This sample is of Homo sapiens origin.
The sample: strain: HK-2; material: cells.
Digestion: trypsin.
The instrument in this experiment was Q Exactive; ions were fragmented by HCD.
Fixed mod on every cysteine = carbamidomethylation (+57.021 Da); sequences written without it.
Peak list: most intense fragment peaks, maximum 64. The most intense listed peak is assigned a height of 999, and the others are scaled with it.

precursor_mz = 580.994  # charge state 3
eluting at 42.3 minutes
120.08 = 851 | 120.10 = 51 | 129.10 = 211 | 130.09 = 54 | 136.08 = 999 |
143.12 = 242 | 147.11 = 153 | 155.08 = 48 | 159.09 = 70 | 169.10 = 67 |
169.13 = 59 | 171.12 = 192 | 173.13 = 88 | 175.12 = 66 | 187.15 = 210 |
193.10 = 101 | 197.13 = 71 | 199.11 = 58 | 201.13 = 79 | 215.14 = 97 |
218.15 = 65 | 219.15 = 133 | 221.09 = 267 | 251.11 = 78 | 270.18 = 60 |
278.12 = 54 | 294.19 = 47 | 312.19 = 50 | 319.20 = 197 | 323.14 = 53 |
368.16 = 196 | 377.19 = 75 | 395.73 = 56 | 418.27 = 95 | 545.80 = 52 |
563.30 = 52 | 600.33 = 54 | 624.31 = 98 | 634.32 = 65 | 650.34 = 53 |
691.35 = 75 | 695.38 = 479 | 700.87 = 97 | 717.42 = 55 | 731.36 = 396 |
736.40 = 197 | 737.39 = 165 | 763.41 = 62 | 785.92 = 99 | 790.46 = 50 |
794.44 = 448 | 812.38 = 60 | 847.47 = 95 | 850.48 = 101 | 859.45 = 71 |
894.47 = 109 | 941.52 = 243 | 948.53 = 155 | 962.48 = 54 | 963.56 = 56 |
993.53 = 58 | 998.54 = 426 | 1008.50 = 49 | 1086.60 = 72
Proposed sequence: GLVASNLNLKPGECLR, probability 0.90
PTMs: only the fixed ones; Calculated monoisotopic mass: 1739.9352 Da; Bonds covered: 8 of 15; Protein: Galectin-1 (LGALS1, P09382); Cleavage: one end was not made by the enzyme
Fragment assignments: 731.36 (y6+), 143.12 (a2+), 736.40 (y13++), 171.12 (b2+), 785.92 (y14++), 700.87 (y12++), 1086.60 (y9+), 859.45 (y7+), 175.12 (y1+), 270.18 (b3+), 600.33 (y10++)